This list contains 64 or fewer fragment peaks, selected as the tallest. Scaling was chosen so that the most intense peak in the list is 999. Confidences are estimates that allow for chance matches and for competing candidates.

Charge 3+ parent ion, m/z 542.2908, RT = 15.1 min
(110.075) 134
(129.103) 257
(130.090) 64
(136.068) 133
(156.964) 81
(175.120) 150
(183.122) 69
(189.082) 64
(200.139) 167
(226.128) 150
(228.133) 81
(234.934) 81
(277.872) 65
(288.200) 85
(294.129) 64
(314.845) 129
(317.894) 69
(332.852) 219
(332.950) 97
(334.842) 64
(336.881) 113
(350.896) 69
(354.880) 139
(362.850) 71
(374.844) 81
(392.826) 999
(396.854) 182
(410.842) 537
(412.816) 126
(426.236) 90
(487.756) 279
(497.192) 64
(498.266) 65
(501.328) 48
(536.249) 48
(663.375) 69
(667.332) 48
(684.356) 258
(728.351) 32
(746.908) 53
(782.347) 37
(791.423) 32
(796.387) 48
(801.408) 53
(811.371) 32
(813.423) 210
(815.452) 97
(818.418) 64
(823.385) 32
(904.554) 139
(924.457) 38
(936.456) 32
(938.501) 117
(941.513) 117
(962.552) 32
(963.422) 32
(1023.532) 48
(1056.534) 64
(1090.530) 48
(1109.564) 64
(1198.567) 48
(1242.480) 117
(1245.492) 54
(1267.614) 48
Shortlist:
- KVQAAADKEMQHIR | fairly confident, 90%
Mods: none
Formula: C68H117N23O21S
Error: -0.6 ppm
Cleavages seen: 5 of 13
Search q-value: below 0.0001
Order not shown by the fragments: K1-A6, K8-E9, M10-H12
Matched peaks:
175.12  y1
288.20  y2
667.33  b7-NH3
684.36  b7
796.39  y6-NH3
924.46  y7-NH3
941.51  b9
1056.53  y8
1109.56  y9-H2O

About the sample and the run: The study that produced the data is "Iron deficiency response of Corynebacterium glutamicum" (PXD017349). Material from Corynebacterium glutamicum ATCC 13032 was analysed. Enzymatic digestion was performed using trypsin. Run on TripleTOF 6600.